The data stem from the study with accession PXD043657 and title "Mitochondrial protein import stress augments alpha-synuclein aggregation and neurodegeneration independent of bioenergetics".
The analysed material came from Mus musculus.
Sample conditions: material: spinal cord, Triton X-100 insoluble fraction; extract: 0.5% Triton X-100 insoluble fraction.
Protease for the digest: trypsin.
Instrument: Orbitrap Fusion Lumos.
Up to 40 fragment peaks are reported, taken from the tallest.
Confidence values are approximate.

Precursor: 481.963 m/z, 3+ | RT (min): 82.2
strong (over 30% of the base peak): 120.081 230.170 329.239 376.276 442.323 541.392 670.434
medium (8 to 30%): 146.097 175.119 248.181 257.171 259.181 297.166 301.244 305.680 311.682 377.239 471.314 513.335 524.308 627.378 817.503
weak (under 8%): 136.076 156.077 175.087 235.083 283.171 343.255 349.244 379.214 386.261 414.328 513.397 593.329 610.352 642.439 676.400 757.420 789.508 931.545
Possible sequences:
1. [+229.1629]-VLVEFNHK[+229.1629] | 99%
Molecular formula: C62[13C]8H112N14[15N]2O16
Explained intensity: 74%
Backbone bonds with an ion: 7 of 7
Protein match: COMM domain-containing protein 10 (Commd10, Q8JZY2)
Location: 175-182
Protein's organism: Mus musculus
Observed mass: 1442.867 Da
Assigned peaks: imm(F) at 120.081 | intact tag at 230.170 | y2++ at 257.171 | a1 at 301.244 | y3-NH3++ at 305.680 | b1 at 329.239 | y1 at 376.276 | y4-NH3++ at 379.214 | a2 at 414.328 | b2 at 442.323 | y2 at 513.335 | a3 at 513.397 | b3 at 541.392 | y3-NH3 at 610.352 | y3 at 627.378 | a4 at 642.439 | b4 at 670.434 | y4-NH3 at 757.420 | a5 at 789.508 | b5 at 817.503 | b6 at 931.545